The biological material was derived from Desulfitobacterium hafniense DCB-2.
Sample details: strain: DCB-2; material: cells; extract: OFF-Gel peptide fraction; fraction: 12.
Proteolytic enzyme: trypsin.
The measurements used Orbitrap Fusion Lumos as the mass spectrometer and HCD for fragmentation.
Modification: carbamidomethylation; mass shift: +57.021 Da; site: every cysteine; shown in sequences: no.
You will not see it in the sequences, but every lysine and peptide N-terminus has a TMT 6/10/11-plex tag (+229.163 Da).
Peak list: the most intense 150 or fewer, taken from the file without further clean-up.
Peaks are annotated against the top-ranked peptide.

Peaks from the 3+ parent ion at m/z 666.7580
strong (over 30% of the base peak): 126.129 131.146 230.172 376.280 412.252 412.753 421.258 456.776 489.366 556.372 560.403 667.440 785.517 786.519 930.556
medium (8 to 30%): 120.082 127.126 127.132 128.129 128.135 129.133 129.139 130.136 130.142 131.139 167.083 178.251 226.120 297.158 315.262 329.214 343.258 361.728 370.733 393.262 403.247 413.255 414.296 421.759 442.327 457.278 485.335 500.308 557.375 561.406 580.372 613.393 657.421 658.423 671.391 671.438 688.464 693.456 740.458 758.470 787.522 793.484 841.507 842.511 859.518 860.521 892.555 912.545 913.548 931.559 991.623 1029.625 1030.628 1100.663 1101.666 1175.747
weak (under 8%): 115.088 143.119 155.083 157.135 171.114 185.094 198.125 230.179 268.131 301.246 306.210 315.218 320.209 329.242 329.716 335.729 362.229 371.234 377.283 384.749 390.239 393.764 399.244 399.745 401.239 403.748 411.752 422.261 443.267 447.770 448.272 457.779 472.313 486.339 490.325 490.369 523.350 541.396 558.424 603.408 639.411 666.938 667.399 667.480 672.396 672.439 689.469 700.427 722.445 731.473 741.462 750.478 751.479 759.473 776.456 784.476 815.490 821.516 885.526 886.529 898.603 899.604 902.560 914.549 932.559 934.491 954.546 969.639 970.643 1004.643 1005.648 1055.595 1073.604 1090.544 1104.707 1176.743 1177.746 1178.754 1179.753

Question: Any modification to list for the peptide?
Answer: No, nothing to report.

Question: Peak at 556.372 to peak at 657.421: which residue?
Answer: The gap equals 101.049 and corresponds to threonine (T), which has a residue mass of 101.048.

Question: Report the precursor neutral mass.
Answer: Subtract 1.00728 from the m/z and multiply the result by 3: 1997.252 Da.

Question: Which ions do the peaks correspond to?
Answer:
- reporter, 126.129
- reporter, 127.126
- reporter, 127.132
- reporter, 128.129
- reporter, 128.135
- reporter, 129.133
- reporter, 129.139
- reporter, 130.136
- reporter, 130.142
- reporter, 131.139
- reporter, 131.146
- int. AV-CO, 143.119
- int. AV, 171.114
- int. PQ-CO, 198.125
- int. PQ, 226.120
- intact tag, 230.172
- int. PQA, 297.158
- a1, 315.262
- b1, 343.258
- y1, 376.280
- y1 isotope, 377.283
- y5-NH3++, 384.749
- y5++, 393.262
- y5++ isotope, 393.764
- b2, 414.296
- b3, 485.335
- b3 isotope, 486.339
- y2, 489.366
- y2 isotope, 490.369
- b4, 556.372
- b4 isotope, 557.375
- y3, 560.403
- y3 isotope, 561.406
- b5-H2O, 639.411
- b5, 657.421
- b5 isotope, 658.423
- y4-NH3, 671.438
- y4-NH3 isotope, 672.439
- y4, 688.464
- y4 isotope, 689.469
- b6-H2O, 740.458
- b6-H2O isotope, 741.462
- b6, 758.470
- b6 isotope, 759.473
- y14-NH3++, 784.476
- y5, 785.517
- y5 isotope, 786.519
- y5 2nd isotope, 787.522
- b7-H2O, 841.507
- b7-H2O isotope, 842.511
- b7, 859.518
- b7 isotope, 860.521
- y6, 898.603
- y6 isotope, 899.604
- a8, 902.560
- b8-H2O, 912.545
- b8-H2O isotope, 913.548
- b8-H2O 2nd isotope, 914.549
- b8, 930.556
- b8 isotope, 931.559
- b8 2nd isotope, 932.559
- y7, 969.639
- y7 isotope, 970.643
- b9, 1029.625
- b9 isotope, 1030.628
- b10, 1100.663
- b10 isotope, 1101.666

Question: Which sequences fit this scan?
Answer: LAAATTTAVALPQALK (almost certain, 99%)

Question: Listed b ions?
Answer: b1, b2, b3, b4, b5, b6, b7, b8, b9 and b10.

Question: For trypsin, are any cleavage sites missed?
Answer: None.

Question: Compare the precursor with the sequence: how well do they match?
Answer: A theoretical m/z of 666.7503 puts the error at +11.6 ppm.